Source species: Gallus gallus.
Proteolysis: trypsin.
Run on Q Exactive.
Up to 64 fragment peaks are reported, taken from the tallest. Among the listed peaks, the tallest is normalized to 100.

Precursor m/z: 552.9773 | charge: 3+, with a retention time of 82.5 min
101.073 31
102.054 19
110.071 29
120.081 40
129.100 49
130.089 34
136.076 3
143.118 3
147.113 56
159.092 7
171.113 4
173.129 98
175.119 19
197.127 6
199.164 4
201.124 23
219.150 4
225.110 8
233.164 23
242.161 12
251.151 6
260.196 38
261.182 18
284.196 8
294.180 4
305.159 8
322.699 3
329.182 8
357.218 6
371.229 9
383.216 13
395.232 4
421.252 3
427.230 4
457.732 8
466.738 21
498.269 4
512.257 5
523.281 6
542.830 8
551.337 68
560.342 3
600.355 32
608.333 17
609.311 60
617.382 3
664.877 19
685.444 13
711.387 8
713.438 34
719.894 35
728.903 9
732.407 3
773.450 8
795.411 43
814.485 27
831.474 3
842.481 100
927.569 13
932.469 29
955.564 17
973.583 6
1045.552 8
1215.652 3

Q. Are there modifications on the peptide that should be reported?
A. No, there is none to report.

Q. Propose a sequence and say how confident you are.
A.
1) SLQLGLLHSVPEAHR, secure

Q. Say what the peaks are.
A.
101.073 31 unassigned
102.054 19 immonium E
110.071 29 immonium H
120.081 40 unassigned
129.100 49 unassigned
130.089 34 unassigned
136.076 3 unassigned
143.118 3 unassigned
147.113 56 unassigned
159.092 7 unassigned
171.113 4 unassigned
173.129 98 a2
175.119 19 y1
197.127 6 unassigned
199.164 4 unassigned
201.124 23 b2
219.150 4 unassigned
225.110 8 unassigned
233.164 23 unassigned
242.161 12 unassigned
251.151 6 unassigned
260.196 38 unassigned
261.182 18 unassigned
284.196 8 int(LGL)
294.180 4 unassigned
305.159 8 y5^2+
322.699 3 unassigned
329.182 8 b3
357.218 6 unassigned
371.229 9 unassigned
383.216 13 y3
395.232 4 unassigned
421.252 3 unassigned
427.230 4 unassigned
457.732 8 y8-H2O^2+
466.738 21 y8^2+
498.269 4 unassigned
512.257 5 y4
523.281 6 y9^2+
542.830 8 unassigned
551.337 68 unassigned
560.342 3 unassigned
600.355 32 unassigned
608.333 17 y11^2+
609.311 60 y5
617.382 3 unassigned
664.877 19 y12^2+
685.444 13 unassigned
711.387 8 unassigned
713.438 34 unassigned
719.894 35 y13-H2O^2+
728.903 9 y13^2+
732.407 3 unassigned
773.450 8 unassigned
795.411 43 y7
814.485 27 unassigned
831.474 3 unassigned
842.481 100 unassigned
927.569 13 unassigned
932.469 29 y8
955.564 17 unassigned
973.583 6 unassigned
1045.552 8 y9
1215.652 3 y11

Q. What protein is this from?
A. Enoyl-CoA delta isomerase 1, mitochondrial (ECI1, A0A8V0YYX3), residues 241 to 255.

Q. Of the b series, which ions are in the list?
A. b2 and b3.

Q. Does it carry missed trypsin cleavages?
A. It has none.

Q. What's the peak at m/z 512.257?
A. The peak at m/z 512.257 comes from y4, that is, the last 4 residues (EAHR), charge 1+.